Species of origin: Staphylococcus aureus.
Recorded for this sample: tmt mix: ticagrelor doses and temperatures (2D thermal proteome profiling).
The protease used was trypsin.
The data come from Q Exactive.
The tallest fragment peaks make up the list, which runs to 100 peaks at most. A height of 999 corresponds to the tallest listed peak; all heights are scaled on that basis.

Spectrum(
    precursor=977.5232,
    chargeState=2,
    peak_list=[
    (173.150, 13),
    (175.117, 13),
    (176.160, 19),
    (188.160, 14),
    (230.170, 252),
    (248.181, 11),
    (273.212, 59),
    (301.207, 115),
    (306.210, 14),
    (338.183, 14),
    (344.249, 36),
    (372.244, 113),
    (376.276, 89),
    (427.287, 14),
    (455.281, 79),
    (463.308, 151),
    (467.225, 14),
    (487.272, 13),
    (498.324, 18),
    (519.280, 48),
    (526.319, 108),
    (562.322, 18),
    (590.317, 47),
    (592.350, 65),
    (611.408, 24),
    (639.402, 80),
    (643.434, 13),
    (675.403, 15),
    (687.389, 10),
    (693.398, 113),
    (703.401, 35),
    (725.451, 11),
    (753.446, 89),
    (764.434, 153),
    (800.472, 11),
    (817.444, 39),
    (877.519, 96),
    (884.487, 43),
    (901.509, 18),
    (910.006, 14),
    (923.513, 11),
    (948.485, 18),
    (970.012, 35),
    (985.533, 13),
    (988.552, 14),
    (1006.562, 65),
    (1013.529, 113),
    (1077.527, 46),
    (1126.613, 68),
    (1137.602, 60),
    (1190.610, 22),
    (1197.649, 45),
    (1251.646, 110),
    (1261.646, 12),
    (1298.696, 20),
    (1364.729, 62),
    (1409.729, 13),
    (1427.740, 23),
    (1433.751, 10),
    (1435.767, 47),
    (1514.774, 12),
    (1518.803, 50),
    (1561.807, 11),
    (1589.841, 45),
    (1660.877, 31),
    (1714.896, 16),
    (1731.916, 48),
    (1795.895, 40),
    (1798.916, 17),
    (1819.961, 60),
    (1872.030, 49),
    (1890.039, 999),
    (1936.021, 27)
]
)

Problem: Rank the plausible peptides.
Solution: [+229.1629]-AAM[+15.9949]ALNMEIATESK[+229.1629], 99%

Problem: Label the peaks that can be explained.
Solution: y1 at 376.276 | y2 at 463.308 | y3 at 592.350 | y4 at 693.398 | y5 at 764.434 | y6 at 877.519 | y7 at 1006.562 | y8 at 1137.602 | y9 at 1251.646 | y10 at 1364.729 | y11 at 1435.767 | b1 at 301.207 | b2 at 372.244 | b3 at 519.280 | b4 at 590.317 | b5 at 703.401 | b6 at 817.444 | b7 at 948.485 | b8 at 1077.527 | b9 at 1190.610 | b10 at 1261.646 | y7-H2O at 988.552 | y12-CH4SO at 1518.803 | y13-CH4SO at 1589.841 | b3-CH4SO at 455.281 | b4-CH4SO at 526.319 | b5-CH4SO at 639.402 | b6-CH4SO at 753.446 | b7-CH4SO at 884.487 | b8-CH4SO at 1013.529 | b9-CH4SO at 1126.613 | b10-CH4SO at 1197.649 | b11-CH4SO at 1298.696 | b12-CH4SO at 1427.740 | b13-CH4SO at 1514.774 | a1 at 273.212 | a2 at 344.249 | a4 at 562.322 | a5 at 675.403 | cleaved tag at 230.170

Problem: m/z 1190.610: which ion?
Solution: The identity of the m/z 1190.610 peak is b9: the first 9 residues (AAMALNMEI), charge 1+.